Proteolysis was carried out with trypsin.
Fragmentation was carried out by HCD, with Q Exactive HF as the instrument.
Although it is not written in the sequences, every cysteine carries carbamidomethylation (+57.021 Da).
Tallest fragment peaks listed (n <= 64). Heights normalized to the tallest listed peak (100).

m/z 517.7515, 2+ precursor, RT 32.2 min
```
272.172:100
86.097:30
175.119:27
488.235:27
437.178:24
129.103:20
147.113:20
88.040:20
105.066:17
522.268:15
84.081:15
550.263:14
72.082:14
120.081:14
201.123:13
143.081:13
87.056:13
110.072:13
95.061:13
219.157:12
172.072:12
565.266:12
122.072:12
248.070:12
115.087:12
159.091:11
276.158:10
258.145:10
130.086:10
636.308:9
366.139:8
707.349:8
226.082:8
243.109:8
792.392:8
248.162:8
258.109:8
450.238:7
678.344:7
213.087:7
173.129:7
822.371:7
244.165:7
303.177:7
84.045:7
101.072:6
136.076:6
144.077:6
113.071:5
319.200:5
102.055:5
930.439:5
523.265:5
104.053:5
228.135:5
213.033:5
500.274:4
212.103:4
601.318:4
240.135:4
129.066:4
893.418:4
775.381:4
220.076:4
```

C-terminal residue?
K, that is, lysine.

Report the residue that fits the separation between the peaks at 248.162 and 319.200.
The difference is 71.038, which corresponds to alanine (A), residue mass 71.037.

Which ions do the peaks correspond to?
147.113 = y1, 248.162 = y2, 319.200 = y3, 450.238 = y4, 565.266 = y5, 678.344 = y6, 792.392 = y7, 172.072 = b2, 243.109 = b3, 129.103 = y1-H2O, 130.086 = y1-NH3, 226.082 = b3-NH3, 87.056 = a1, 144.077 = a2, 84.081 = K-NH3 immonium, 86.097 = L/I immonium, 88.040 = D immonium, 104.053 = M immonium

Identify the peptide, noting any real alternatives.
NGANIDMATK, confident, 99%

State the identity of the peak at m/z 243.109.
Ion: b3. m/z: 243.109. Corresponds to the first 3 residues (NGA), charge 1+.

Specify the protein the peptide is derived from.
Ankyrin 2, isoform U (Ank2, M9MRX4), residues 689 to 698.

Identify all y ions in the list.
y1, y2, y3, y4, y5, y6 and y7.